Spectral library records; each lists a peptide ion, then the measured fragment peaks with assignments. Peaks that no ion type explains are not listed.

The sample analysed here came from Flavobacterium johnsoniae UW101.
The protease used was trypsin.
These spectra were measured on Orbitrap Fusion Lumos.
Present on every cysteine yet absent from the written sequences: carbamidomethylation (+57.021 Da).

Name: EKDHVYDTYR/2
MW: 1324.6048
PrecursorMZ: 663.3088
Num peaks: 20
136.07 6 Y immonium
175.12 18 y1
240.13 14 b2-H2O
253.09 12 DH internal
352.16 11 DHV internal
373.17 11 b3
422.20 10 y3-NH3
439.23 40 y3
477.23 32 y7(2+)
492.22 12 b4-H2O
510.23 16 b4
534.74 10 y8(2+)
554.26 21 y4
591.29 14 b5-H2O
609.30 13 b5
654.30 74 p-H2O(2+)
717.32 100 y5
816.39 81 y6
953.44 38 y7
1068.48 40 y8
Posterior probability: 99%

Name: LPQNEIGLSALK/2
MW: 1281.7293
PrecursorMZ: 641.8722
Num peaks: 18
129.10 45 y1-H2O
130.09 14 y1-NH3
147.11 44 y1
183.11 20 LS-H2O internal
183.15 26 a2
201.12 8 LS internal
211.14 27 b2
226.12 29 PQ internal
260.20 14 y2
418.27 19 y4
576.82 27 y11-NH3(2+)
585.33 100 y11(2+)
588.37 36 y6
701.46 25 y7
830.50 21 y8
944.54 60 y9
1055.58 29 y10-NH3
1072.60 25 y10
Posterior probability: 99%